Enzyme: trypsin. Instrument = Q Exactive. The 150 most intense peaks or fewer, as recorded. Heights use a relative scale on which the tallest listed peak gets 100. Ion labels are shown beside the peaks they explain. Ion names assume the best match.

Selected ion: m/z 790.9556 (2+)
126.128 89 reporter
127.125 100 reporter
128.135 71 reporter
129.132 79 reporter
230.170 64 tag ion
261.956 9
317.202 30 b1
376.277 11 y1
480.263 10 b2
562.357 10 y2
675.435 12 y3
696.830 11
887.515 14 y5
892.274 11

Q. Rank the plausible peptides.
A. (tmt)-SYLTPDLWK(tmt) (prob. 99%)

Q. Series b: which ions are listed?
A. b1 and b2.

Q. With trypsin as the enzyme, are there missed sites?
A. Zero.